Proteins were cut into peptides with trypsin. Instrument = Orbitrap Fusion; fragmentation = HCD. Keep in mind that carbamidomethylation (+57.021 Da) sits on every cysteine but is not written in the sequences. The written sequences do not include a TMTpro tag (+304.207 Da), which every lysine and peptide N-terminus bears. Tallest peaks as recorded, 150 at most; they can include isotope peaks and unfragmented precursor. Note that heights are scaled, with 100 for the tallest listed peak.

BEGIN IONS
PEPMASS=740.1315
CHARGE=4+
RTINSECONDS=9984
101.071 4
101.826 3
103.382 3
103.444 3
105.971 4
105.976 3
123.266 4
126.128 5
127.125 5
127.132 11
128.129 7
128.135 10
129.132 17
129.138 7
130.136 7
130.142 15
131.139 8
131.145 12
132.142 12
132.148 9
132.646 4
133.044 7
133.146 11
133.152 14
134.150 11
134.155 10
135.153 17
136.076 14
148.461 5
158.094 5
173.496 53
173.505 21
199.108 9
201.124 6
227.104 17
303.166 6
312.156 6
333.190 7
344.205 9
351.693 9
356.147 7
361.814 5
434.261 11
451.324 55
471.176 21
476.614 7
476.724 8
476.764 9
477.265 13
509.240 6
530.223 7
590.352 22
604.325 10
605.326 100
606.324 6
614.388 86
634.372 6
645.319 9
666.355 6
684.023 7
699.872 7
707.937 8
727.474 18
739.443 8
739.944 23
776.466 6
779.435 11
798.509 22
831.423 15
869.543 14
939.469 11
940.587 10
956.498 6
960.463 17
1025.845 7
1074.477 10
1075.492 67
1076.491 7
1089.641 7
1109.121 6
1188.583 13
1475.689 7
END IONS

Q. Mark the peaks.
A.
* 101.071 = Q immonium
* 126.128 = reporter
* 127.125 = reporter
* 127.132 = reporter
* 128.129 = reporter
* 128.135 = reporter
* 129.132 = reporter
* 129.138 = reporter
* 130.136 = reporter
* 130.142 = reporter
* 131.139 = reporter
* 131.145 = reporter
* 132.142 = reporter
* 132.148 = reporter
* 133.146 = reporter
* 133.152 = reporter
* 134.150 = reporter
* 134.155 = reporter
* 135.153 = reporter
* 136.076 = Y immonium
* 199.108 = internal PE-CO
* 227.104 = internal PE
* 356.147 = internal PEE
* 434.261 = b1
* 451.324 = y1
* 471.176 = internal PEED
* 605.326 = b3
* 606.324 = b3 M+1
* 614.388 = y2
* 727.474 = y3
* 798.509 = y4
* 831.423 = b5
* 869.543 = y5
* 940.587 = y6
* 960.463 = b6
* 1075.492 = b7
* 1076.491 = b7 M+1
* 1188.583 = b8
* 1475.689 = b11

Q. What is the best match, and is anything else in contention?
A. EGNPEEDITADQTNAQAAALYK [secure]

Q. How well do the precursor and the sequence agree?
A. m/z calculated: 740.1301. Resulting error: +2.0 ppm.